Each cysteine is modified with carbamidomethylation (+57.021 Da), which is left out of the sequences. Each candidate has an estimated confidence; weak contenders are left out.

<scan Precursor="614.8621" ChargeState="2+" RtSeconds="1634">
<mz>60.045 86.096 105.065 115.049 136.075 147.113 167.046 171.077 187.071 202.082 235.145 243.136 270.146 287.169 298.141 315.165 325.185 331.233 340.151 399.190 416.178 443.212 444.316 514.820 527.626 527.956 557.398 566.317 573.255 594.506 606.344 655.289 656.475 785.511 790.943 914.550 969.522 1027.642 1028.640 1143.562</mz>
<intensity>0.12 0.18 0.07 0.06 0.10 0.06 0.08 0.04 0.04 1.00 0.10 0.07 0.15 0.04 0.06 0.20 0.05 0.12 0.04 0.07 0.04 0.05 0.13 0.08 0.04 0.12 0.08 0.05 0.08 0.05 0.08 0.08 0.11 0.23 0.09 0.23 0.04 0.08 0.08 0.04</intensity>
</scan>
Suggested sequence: SNIEEVLLALK (prob. 99%)
Calculated mass: 1227.7075 Da; Error: +1.8 ppm; Intensity explained: 69%; Bond coverage: 9 of 10; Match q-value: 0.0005; Order taken from the database: S1-N2
Ions assigned: {"60.045": "a1", "86.096": "L/I immonium", "147.113": "y1", "202.082": "b2", "243.136": "internal-IE", "287.169": "a3", "298.141": "b3-NH3", "315.165": "b3", "331.233": "y3", "444.316": "y4", "557.398": "y5", "573.255": "b5", "606.344": "precursor-NH3++", "655.289": "b6-NH3", "656.475": "y6", "785.511": "y7", "914.550": "y8", "969.522": "b9", "1027.642": "y9", "1028.640": "y9 isotope"}

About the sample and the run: Proteolytic enzyme: trypsin. Method used for fragmentation: CID.